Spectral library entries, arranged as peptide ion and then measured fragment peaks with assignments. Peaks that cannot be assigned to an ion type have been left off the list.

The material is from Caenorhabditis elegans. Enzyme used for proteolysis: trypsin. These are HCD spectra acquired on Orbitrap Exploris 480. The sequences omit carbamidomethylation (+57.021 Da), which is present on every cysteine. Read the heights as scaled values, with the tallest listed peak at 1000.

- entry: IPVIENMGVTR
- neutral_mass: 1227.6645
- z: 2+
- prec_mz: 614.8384
# peak_mz|Int.|Annotation
175.118|242|y(1)
183.149|218|a(2)
211.143|332|b(2)
310.210|203|b(3)
432.254|98|y(4)
558.295|906|y(10)++
563.290|105|y(5)
677.335|260|y(6)
806.375|502|y(7)
919.460|1000|y(8)
1018.526|522|y(9)
1115.573|225|y(10)
Assignment confidence: almost certain, 99%

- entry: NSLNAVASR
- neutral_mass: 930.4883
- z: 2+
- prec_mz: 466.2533
# peak_mz|Int.|Annotation
174.087|276|a(2)
175.118|187|y(1)
202.081|329|b(2)
315.164|186|b(3)
333.186|284|y(3)
432.255|274|y(4)
503.292|342|y(5)
617.333|1000|y(6)
730.413|373|y(7)
Assignment confidence: almost certain, 99%

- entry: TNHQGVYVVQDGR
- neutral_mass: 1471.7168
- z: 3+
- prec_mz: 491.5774
# peak_mz|Int.|Annotation
136.074|1000|Imm-Y
175.119|438|y(1)
232.139|421|y(2)
459.739|935|y(8)-NH3++
475.221|735|y(4)
538.233|173|b(5)
574.291|838|y(5)
637.306|564|b(6)
673.360|254|y(6)
800.362|334|b(7)
836.418|306|y(7)
899.446|237|b(8)
Assignment confidence: almost certain, 99%

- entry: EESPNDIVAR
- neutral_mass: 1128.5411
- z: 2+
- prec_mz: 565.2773
# peak_mz|Int.|Annotation
175.118|337|y(1)
231.097|289|a(2)
241.081|353|b(2)-H2O
246.155|319|y(2)
259.091|165|b(2)
327.129|188|int(PND)
328.112|121|b(3)-H2O
345.223|554|y(3)
384.206|117|y(7)-NH3++
392.717|1000|y(7)++
436.234|292|y(8)++
458.308|262|y(4)
573.336|171|y(5)
687.379|470|y(6)
784.427|848|y(7)
871.451|549|y(8)
Assignment confidence: almost certain, 99%